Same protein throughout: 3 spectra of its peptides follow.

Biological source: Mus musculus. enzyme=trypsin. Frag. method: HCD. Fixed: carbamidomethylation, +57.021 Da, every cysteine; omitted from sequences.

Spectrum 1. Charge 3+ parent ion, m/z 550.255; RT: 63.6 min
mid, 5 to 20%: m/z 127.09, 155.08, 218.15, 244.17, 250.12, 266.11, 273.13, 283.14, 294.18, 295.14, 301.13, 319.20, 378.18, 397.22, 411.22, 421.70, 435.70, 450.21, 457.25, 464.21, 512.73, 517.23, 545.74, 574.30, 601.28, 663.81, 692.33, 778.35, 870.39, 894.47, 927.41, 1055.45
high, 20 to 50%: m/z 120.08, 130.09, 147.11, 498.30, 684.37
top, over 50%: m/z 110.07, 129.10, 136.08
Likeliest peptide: [Gln->pyro-Glu]-QGPGPSRDYNHYFK
Estimated confidence: 0.99
Close rivals: -
Fragment ions:
110.07: imm H
120.08: imm F
127.09: internal GP-CO
129.10: y1-H2O
130.09: y1-NH3
136.08: imm Y
147.11: y1
155.08: internal GP
266.11: b3
273.13: internal HY-CO
294.18: y2
301.13: internal HY
457.25: y3
663.81: y10^2+
692.33: y11^2+
778.35: b8
1055.45: b10

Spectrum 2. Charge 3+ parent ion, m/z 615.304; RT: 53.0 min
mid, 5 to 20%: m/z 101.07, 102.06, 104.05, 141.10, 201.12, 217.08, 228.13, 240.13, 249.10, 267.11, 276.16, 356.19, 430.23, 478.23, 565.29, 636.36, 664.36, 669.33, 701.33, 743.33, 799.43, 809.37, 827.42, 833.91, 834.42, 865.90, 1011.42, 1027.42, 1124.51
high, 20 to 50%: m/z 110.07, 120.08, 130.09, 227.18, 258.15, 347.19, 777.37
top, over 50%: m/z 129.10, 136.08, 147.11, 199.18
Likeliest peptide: ILSEM[Oxidation]RSQYEIMAEK
Estimated confidence: 0.95
Close rivals: ILSEMRSQYEIM[Oxidation]AEK [0.05]
The peaks do not settle the modification site.
Fragment ions for the first candidate:
101.07: imm Q
102.06: imm E
104.05: imm M
129.10: y1-H2O
130.09: y1-NH3
136.08: imm Y
147.11: y1
199.18: a2
201.12: internal LS
217.08: internal SE
227.18: b2
258.15: y2-H2O
276.16: y2
347.19: y3
478.23: y4
669.33: y11-CH4SO^2+
701.33: y11^2+
777.37: y13-CH4SO^2+
809.37: y13^2+
833.91: y14-CH4SO^2+
834.42: y14-CH4SO^2+ isotope
865.90: y14^2+
Likely also present: RGFGFVYFQSHDAADK/3 at m/z 615.63, with b5 565.29, b6 664.36, y7 743.33, b7 827.42

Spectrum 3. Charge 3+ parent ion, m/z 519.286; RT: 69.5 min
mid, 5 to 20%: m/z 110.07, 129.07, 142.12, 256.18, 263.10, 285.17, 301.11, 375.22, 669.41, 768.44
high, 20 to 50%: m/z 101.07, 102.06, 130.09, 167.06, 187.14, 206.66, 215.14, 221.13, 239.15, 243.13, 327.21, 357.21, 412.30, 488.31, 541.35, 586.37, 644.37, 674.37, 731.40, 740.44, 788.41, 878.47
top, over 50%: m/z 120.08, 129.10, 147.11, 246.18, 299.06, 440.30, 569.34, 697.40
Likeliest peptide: VRALEQANGELEVK
Estimated confidence: 0.99
Close rivals: -
Fragment ions:
101.07: imm Q
102.06: imm E
120.08: b2-NH3^2+
129.10: y1-H2O
130.09: y1-NH3
147.11: y1
215.14: internal LE-CO
239.15: b2-NH3
243.13: internal LE
246.18: y2
256.18: b2
285.17: b5^2+
301.11: internal NGE
327.21: b3
357.21: y3-H2O
375.22: y3
412.30: a4
440.30: b4
488.31: y4
541.35: a5
569.34: b5
669.41: a6
674.37: y6
697.40: b6
740.44: a7
768.44: b7
788.41: y7

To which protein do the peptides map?
Keratin, type I cytoskeletal 19 (Krt19, P19001).

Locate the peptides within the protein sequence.
VRALEQANGELEVK (101-114), QGPGPSRDYNHYFK (122-135), ILSEMRSQYEIMAEK (251-265).

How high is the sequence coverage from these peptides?
They account for 43 of the protein's 403 residues (11%).